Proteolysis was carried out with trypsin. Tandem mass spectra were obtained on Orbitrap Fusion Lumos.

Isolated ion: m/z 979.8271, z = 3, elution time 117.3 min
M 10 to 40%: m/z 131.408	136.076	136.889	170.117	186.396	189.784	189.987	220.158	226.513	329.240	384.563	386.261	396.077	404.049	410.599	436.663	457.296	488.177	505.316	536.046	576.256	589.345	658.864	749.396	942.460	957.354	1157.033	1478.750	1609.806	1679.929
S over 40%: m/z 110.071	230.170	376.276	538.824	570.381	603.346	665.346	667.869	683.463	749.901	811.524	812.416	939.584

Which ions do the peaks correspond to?
- y1 +K(tmt), 376.276
- y2 +E, 505.316
- y3 +C(cam), 665.346
- y4 +F, 812.416
- b1 +(tmt)-V, 329.240
- b2 +Q, 457.296
- b3 +L, 570.381
- b4 +L, 683.463
- b5 +Q, 811.524
- b6 +Q, 939.584
- b7²⁺ +H, 538.824
- b8²⁺ +E, 603.346
- b9²⁺ +E, 667.869
- b10²⁺ +Y, 749.396
- b13²⁺ +QEE, 942.460
- b9-H2O²⁺, 658.864
- imm(H), 110.071
- imm(Y), 136.076
- whole tag, 230.170
- b10²⁺ M+1, 749.901

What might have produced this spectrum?
(tmt)-VQLLQQHEEYQEELEFC(cam)EK(tmt) - confident

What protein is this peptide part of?
Nucleotide exchange factor Fes1 domain-containing protein (HSPBP1, A0ABI8AR15), residues 323 to 341.

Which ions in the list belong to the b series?
b1, b2, b3, b4, b5, b6, b7, b8, b9, b10 and b13.

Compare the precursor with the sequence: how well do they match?
Calculated m/z 979.8283 implies an error of -1.3 ppm.

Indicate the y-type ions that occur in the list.
y1, y2, y3 and y4.